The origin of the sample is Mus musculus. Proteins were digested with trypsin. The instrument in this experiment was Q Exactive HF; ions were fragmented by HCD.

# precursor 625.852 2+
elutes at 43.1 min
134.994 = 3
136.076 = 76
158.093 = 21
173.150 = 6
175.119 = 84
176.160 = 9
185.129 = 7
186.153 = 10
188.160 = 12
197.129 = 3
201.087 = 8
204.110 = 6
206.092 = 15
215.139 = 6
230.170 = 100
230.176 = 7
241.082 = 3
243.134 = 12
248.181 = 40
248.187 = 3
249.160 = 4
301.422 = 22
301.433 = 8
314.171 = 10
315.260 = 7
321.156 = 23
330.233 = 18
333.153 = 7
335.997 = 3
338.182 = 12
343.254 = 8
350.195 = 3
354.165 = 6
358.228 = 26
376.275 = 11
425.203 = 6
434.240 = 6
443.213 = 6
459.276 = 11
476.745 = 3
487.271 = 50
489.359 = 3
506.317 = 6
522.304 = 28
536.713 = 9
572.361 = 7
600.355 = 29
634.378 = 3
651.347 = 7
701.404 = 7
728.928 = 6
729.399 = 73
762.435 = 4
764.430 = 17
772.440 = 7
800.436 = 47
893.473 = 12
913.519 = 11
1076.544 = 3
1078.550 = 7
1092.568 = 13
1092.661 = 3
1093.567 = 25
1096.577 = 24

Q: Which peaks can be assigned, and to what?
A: y1 at 175.12 | y2 at 338.18 | y4 at 522.30 | y5 at 651.35 | y6 at 764.43 | y7 at 893.47 | b1 at 358.23 | b2 at 487.27 | b3 at 600.36 | b4 at 729.40 | b5 at 800.44 | b6 at 913.52 | y1-NH3 at 158.09 | y2-NH3 at 321.16 | y3-NH3 at 434.24 | a1 at 330.23 | a2 at 459.28 | a3 at 572.36 | a4 at 701.40 | a5 at 772.44 | internal-AL at 185.13 | internal-EA at 201.09 | internal-EI-CO at 215.14 | internal-EI at 243.13 | internal-IEA at 314.17 | internal-EIEA at 443.21 | immonium Y at 136.08 | cleaved tag at 230.17

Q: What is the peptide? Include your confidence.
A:
1) (+229.16)-QEIEALYR (almost certain)

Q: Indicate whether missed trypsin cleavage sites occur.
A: No site was missed.